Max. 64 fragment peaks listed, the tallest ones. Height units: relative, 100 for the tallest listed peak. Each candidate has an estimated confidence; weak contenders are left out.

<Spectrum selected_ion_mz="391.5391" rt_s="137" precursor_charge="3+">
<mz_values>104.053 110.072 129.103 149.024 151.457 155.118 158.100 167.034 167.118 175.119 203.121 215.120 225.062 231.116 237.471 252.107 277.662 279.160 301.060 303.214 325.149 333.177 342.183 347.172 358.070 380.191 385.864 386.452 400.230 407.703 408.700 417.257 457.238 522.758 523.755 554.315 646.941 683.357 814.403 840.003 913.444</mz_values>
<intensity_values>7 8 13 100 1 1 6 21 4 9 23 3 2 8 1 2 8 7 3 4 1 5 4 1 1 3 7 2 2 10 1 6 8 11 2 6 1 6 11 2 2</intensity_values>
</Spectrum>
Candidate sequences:
1. KMVMEHNKR	99%
Theoretical neutral mass: 1171.5954 Da | Intensity explained: 35% | Cleavages seen: 8 of 8 | From protein: Cystein proteinase inhibitor protein salarin (salarin, Q70SU8) | Taxon: Salmo salar | Neutral mass: 1171.595 Da | Order not shown by the fragments: none
Labelled peaks: 104.053 -> M immonium | 110.072 -> H immonium | 175.119 -> y(1) | 277.662 -> y(4)^2 | 303.214 -> y(2) | 333.177 -> y(5)-18^2 | 342.183 -> y(5)^2 | 385.864 -> prec-17^3 | 400.230 -> y(3)-17 | 407.703 -> y(6)^2 | 417.257 -> y(3) | 457.238 -> y(7)^2 | 522.758 -> y(8)^2 | 554.315 -> y(4) | 683.357 -> y(5) | 814.403 -> y(6)

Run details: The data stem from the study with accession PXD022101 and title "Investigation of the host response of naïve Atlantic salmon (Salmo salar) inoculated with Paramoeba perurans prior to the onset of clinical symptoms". The biological source of the sample is Salmo salar. Experimental condition: material: blood serum. Proteolysis was carried out with trypsin. The instrument in this experiment was Q Exactive; ions were fragmented by HCD.